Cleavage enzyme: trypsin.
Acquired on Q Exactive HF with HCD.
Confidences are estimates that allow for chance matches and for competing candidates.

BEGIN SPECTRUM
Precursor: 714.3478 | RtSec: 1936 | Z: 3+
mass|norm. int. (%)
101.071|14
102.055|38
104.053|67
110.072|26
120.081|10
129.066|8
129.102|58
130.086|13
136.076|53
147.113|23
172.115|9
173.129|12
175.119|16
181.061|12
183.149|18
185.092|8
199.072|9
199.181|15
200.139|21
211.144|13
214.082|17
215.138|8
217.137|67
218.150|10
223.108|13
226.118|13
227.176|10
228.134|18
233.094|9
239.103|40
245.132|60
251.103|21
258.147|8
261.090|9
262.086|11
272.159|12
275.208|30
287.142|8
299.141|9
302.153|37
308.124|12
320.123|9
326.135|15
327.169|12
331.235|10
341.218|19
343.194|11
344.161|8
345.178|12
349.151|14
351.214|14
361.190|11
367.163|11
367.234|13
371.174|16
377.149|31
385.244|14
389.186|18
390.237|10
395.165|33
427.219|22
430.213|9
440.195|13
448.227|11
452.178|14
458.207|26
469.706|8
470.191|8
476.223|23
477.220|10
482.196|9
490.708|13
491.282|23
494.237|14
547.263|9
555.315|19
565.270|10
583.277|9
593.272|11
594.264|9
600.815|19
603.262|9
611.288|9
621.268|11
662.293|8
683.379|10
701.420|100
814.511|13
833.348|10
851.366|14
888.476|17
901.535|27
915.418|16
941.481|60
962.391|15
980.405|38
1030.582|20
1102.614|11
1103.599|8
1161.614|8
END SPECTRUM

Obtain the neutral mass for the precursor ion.
Multiplying (m/z − 1.00728) by 3 gives a neutral mass of 2140.022 Da.

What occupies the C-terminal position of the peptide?
Lysine, K.

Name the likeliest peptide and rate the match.
EQHVADGNEMESLPITDKK
ID confidence: very high, 99%
Runners-up: -

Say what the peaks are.
101.07 -> immonium Q | 102.06 -> a1 | 104.05 -> immonium M | 110.07 -> immonium H | 129.10 -> y1-H2O | 130.09 -> y1-NH3 | 147.11 -> y1 | 275.21 -> y2 | 327.17 -> internal TDK-H2O | 345.18 -> internal TDK | 351.21 -> y6++ | 390.24 -> y3 | 395.17 -> b3 | 427.22 -> internal ESLP | 476.22 -> b4-H2O | 482.20 -> b9-NH3++ | 490.71 -> b9++ | 491.28 -> y4 | 494.24 -> b4 | 547.26 -> b5-H2O | 555.32 -> internal PITDK | 565.27 -> b5 | 662.29 -> b6-H2O | 701.42 -> y6 | 814.51 -> y7 | 833.35 -> b8-H2O | 851.37 -> b8 | 901.54 -> y8 | 962.39 -> b9-H2O | 980.41 -> b9 | 1030.58 -> y9 | 1161.61 -> y10

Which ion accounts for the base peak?
m/z 701.420, ion y6, the last 6 residues (PITDKK), charge 1+.

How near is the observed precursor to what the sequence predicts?
The error is +5.1 ppm relative to the theoretical m/z of 714.3442.